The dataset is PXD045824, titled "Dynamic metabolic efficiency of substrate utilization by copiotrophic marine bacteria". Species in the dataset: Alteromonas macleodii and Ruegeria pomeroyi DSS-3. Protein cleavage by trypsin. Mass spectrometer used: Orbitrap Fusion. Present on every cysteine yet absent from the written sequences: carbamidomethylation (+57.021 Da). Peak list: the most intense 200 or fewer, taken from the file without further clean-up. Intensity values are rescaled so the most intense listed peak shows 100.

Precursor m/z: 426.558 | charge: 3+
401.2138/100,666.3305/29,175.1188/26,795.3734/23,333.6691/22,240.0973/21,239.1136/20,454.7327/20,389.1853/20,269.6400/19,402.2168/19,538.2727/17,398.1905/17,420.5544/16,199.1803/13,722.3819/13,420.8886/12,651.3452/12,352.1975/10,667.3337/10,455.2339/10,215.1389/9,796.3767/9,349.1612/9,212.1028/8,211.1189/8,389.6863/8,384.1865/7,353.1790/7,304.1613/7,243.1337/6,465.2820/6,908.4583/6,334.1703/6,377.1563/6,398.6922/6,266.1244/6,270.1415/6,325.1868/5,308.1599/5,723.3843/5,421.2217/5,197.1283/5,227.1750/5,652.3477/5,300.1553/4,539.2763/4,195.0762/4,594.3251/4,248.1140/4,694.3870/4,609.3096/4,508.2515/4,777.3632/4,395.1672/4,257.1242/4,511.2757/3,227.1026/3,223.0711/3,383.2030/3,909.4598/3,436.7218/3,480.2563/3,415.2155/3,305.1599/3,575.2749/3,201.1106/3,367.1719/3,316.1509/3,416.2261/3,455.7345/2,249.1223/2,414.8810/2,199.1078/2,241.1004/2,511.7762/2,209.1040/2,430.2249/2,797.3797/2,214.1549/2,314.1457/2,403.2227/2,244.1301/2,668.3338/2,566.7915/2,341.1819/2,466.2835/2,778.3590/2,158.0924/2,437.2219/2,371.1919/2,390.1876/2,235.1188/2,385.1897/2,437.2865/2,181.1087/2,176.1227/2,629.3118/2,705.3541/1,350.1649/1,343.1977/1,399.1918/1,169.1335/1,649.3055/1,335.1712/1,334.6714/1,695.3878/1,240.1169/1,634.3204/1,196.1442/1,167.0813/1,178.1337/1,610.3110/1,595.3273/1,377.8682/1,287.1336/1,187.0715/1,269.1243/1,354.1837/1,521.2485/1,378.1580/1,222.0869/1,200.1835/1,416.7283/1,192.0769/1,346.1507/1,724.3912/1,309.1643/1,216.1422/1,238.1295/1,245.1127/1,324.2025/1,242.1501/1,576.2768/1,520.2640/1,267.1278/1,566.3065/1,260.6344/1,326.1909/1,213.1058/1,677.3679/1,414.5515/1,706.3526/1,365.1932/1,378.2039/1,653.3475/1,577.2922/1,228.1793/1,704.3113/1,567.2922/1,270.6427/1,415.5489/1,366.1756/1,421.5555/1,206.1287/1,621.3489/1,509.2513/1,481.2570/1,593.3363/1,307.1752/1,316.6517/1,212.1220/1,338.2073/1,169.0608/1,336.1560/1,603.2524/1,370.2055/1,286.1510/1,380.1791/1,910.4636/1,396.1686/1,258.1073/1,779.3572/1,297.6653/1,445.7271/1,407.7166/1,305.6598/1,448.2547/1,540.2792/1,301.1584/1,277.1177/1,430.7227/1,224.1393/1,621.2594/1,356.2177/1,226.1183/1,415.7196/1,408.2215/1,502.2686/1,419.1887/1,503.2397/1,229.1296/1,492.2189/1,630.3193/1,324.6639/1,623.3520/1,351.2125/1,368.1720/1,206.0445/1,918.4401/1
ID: QQILEGAHPER
Probability correct: 99%
Mods: none | Elemental formula: C54H88N18O18 | Matched intensity: 81% | Bonds covered: 9 of 10 | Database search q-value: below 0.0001 | Organism: Ruegeria pomeroyi | Measured neutral mass: 1276.652 Da | Order not fixed by the main ion series: none
Fragment annotation: 175.1188 -> y1+, 304.1613 -> y2+, 401.2138 -> y3+, 201.1106 -> y3++, 538.2727 -> y4+, 269.6400 -> y4++, 609.3096 -> y5+, 305.1599 -> y5++, 666.3305 -> y6+, 333.6691 -> y6++, 795.3734 -> y7+, 398.1905 -> y7++, 908.4583 -> y8+, 454.7327 -> y8++, 511.2757 -> y9++, 257.1242 -> b2+, 370.2055 -> b3+, 158.0924 -> y1-NH3+, 286.1510 -> y2-H2O+, 287.1336 -> y2-NH3+, 383.2030 -> y3-H2O+, 384.1865 -> y3-NH3+, 520.2640 -> y4-H2O+, 521.2485 -> y4-NH3+, 260.6344 -> y4-H2O++, 649.3055 -> y6-NH3+, 324.6639 -> y6-H2O++, 777.3632 -> y7-H2O+, 389.1853 -> y7-H2O++, 445.7271 -> y8-H2O++, 502.2686 -> y9-H2O++, 566.7915 -> y10-NH3++, 239.1136 -> b2-H2O+, 240.0973 -> b2-NH3+, 352.1975 -> b3-H2O+, 353.1790 -> b3-NH3+, 465.2820 -> b4-H2O+, 594.3251 -> b5-H2O+, 651.3452 -> b6-H2O+, 722.3819 -> b7-H2O+, 430.2249 -> b8-H2O++, 229.1296 -> a2+, 420.5544 -> prec-H2O+++, 169.0608 -> EG-H2O internal, 181.1087 -> AH-CO internal, 187.0715 -> EG internal, 199.1078 -> PE-CO internal, 199.1803 -> IL-CO internal, 209.1040 -> AH internal, 214.1549 -> QI-CO internal, 215.1389 -> LE-CO internal, 227.1026 -> PE internal, 227.1750 -> IL internal, 235.1188 -> HP internal, 242.1501 -> QI internal, 243.1337 -> LE internal, 258.1073 -> EGA internal, 266.1244 -> GAH internal, 300.1553 -> LEG internal, 338.2073 -> ILE-H2O internal, 356.2177 -> ILE internal, 371.1919 -> LEGA internal, 395.1672 -> EGAH internal, 176.1227 -> y1+ M+1, 200.1835 -> IL-CO internal M+1, 216.1422 -> LE-CO internal M+1, 228.1793 -> IL internal M+1, 240.1169 -> b2-H2O+ M+1, 241.1004 -> b2-NH3+ M+1, 267.1278 -> GAH internal M+1, 270.1415 -> y4++ M+1, 270.6427 -> y4++ M+2, 301.1584 -> LEG internal M+1, 305.6598 -> y5++ M+1, 334.1703 -> y6++ M+1, 334.6714 -> y6++ M+2, 354.1837 -> b3-NH3+ M+1, 385.1897 -> y3-NH3+ M+1, 389.6863 -> y7-H2O++ M+1, 390.1876 -> y7-H2O++ M+2, 396.1686 -> EGAH internal M+1, 398.6922 -> y7++ M+1, 399.1918 -> y7++ M+2, 402.2168 -> y3+ M+1, 403.2227 -> y3+ M+2, 420.8886 -> prec-H2O+++ M+1, 421.2217 -> prec-H2O+++ M+2, 421.5555 -> prec-H2O+++ M+3, 430.7227 -> b8-H2O++ M+1, 455.2339 -> y8++ M+1, 455.7345 -> y8++ M+2, 466.2835 -> b4-H2O+ M+1, 511.7762 -> y9++ M+1, 539.2763 -> y4+ M+1, 540.2792 -> y4+ M+2, 567.2922 -> y10-NH3++ M+1, 595.3273 -> b5-H2O+ M+1, 610.3110 -> y5+ M+1, 652.3477 -> b6-H2O+ M+1, 653.3475 -> b6-H2O+ M+2, 667.3337 -> y6+ M+1, 668.3338 -> y6+ M+2, 723.3843 -> b7-H2O+ M+1, 724.3912 -> b7-H2O+ M+2, 796.3767 -> y7+ M+1, 797.3797 -> y7+ M+2, 909.4598 -> y8+ M+1, 910.4636 -> y8+ M+2